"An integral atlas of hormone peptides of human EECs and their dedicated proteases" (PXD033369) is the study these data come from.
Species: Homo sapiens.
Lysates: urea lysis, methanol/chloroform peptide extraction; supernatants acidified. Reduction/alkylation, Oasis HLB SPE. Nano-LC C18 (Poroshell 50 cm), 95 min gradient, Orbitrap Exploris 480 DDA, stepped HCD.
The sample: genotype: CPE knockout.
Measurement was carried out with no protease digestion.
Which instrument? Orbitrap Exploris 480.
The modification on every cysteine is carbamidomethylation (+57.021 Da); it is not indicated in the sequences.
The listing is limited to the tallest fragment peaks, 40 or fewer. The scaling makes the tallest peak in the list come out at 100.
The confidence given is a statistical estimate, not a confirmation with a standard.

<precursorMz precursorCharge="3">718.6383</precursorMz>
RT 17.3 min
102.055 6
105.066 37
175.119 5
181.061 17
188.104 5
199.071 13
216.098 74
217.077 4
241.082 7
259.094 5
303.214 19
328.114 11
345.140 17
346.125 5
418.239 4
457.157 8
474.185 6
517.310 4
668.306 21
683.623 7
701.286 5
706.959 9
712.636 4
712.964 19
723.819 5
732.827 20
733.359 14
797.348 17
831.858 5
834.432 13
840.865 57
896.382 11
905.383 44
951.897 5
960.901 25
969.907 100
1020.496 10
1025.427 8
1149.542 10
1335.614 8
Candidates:
* SQEESEEGEEDATSEVDKR (prob. 99%)
Modifications: none
Precursor error: +2.3 ppm
Share of listed intensity explained: 85%
Bond coverage: 13 of 18
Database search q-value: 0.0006
Protein's organism: Homo sapiens
Peaks accounted for: immonium E = 102.06, y1 = 175.12, a2 = 188.10, b2-NH3 = 199.07, b2 = 216.10, internal EE-H2O = 241.08, internal EE = 259.09, y2 = 303.21, b3-NH3 = 328.11, b3 = 345.14, internal EES = 346.13, y3 = 418.24, b4-NH3 = 457.16, b4 = 474.19, y4 = 517.31, y12 2+ = 668.31, prec-H2O 3+ = 712.64, prec-NH3 3+ = 712.96, y13-H2O 2+ = 723.82, y13 2+ = 732.83, y14 2+ = 797.35, y15-H2O 2+ = 831.86, y7 = 834.43, y15 2+ = 840.87, y16-H2O 2+ = 896.38, y16 2+ = 905.38, y17-H2O 2+ = 960.90, y17 2+ = 969.91, y9 = 1020.50, y18-NH3 2+ = 1025.43, y10 = 1149.54, y12 = 1335.61